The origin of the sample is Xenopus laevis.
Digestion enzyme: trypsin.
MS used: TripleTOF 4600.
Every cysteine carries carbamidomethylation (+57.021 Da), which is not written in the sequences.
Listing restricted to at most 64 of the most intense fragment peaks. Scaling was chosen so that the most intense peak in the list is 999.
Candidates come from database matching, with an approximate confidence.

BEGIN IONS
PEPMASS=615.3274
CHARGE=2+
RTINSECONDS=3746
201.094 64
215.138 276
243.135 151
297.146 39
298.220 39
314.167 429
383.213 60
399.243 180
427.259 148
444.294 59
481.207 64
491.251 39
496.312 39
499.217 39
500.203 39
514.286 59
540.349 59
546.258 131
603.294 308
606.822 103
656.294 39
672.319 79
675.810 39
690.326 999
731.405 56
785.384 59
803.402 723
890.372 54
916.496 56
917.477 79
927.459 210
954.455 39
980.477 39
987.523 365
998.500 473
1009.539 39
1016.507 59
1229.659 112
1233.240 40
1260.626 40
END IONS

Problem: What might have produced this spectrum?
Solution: LEALISGGGQER, 99%

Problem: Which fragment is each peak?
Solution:
215.14	a_2
243.14	b_2
314.17	b_3
427.26	b_4
540.35	b_5
546.26	y_5
603.29	y_6
606.82	parent-NH3^2
672.32	y_7-H2O
690.33	y_7
785.38	y_8-H2O
803.40	y_8
916.50	y_9
987.52	y_10
1229.66	parent

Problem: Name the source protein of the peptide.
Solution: Cysteine desulfurase (XELAEV_18043950mg, A0A974BXY4), residues 265 to 276.

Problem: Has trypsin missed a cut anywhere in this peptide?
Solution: No, none.

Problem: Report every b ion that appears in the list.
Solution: b2, b3, b4 and b5.